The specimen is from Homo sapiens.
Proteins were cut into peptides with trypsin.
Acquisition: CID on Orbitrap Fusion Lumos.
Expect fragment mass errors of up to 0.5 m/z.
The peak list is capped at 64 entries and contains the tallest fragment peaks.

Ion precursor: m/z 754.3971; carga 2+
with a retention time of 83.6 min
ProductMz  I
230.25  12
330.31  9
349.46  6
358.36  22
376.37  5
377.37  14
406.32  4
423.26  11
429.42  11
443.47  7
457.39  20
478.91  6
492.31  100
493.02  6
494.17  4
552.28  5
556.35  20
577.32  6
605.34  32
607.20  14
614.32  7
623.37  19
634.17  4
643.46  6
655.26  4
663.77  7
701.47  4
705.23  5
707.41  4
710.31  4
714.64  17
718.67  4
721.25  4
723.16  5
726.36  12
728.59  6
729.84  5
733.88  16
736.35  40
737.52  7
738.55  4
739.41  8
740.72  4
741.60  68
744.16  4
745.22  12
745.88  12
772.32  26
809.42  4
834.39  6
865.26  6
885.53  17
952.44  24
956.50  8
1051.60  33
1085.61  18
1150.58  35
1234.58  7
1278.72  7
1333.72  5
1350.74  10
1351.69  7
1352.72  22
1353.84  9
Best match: [TMT6plex]-QVVSELAEC[Methylthio]VR
Match confidence: 99%
Modified residues: a TMT 6/10/11-plex tag on the N-terminus and methylthio (MMTS) blocking on C9
Monoisotopic mass: 1506.7737 Da
Precursor mass error: +3.9 ppm
Bond coverage: 10 of 10
Organism: Homo sapiens
Neutral mass: 1506.780 Da
Stretches of unproven order: none
Assignments: {"736.35": "y6", "1150.58": "y10", "1051.60": "y9", "772.32": "b5", "952.44": "y8", "358.36": "b1", "457.39": "b2", "556.35": "b3", "623.37": "y5", "1085.61": "b8", "885.53": "b6", "745.22": "prec-H2O 2+", "429.42": "a2", "423.26": "y3", "330.31": "a1", "956.50": "b7", "1234.58": "b9", "737.52": "y6 13C", "643.46": "b4", "1333.72": "b10", "552.28": "y4"}